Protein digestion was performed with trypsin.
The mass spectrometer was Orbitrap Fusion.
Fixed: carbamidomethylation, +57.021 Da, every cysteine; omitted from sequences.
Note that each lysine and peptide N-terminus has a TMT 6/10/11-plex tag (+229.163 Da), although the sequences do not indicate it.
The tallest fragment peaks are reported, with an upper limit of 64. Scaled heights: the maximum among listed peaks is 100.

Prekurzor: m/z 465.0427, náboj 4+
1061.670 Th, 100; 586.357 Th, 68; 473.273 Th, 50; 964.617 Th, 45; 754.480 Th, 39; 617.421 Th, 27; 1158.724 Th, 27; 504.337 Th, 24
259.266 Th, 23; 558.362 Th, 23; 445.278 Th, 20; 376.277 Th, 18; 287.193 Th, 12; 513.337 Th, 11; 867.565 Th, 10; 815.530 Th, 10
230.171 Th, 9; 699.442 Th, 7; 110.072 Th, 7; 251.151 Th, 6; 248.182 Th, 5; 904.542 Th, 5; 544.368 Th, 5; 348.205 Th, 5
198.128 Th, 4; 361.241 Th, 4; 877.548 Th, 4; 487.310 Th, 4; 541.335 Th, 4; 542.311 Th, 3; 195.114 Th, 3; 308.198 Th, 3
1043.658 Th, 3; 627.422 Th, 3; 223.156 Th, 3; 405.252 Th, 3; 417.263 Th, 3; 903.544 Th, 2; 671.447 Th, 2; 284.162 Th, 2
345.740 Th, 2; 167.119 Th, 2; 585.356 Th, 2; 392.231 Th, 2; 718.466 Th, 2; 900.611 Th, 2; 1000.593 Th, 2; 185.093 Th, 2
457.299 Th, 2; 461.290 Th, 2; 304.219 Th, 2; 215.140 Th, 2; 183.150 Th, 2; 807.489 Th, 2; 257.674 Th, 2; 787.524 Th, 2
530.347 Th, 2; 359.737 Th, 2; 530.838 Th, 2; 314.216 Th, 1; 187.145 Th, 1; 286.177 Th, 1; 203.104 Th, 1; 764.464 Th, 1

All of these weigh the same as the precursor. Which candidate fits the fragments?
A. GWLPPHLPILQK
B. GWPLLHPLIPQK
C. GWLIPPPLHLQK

C: GWLIPPPLHLQK. Matches among the b and y ions: 6 for A, 5 for B and 12 for C.

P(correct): 0.99
Fragment assignments:
376.277	y1+
504.337	y2+
617.421	y3+
754.480	y4+
867.565	y5+
964.617	y6+
1061.670	y7+
1158.724	y8+
287.193	b1+
473.273	b2+
586.357	b3+
699.442	b4+
487.310	y2-NH3+
445.278	a2+
558.362	a3+
671.447	a4+
167.119	internal-PP-CO
195.114	internal-PP
223.156	internal-LH-CO
251.151	internal-LH
308.198	internal-IPP
348.205	internal-PLH
405.252	internal-IPPP
461.290	internal-PLHL
542.311	internal-PPPLH
110.072	immonium H
230.171	whole tag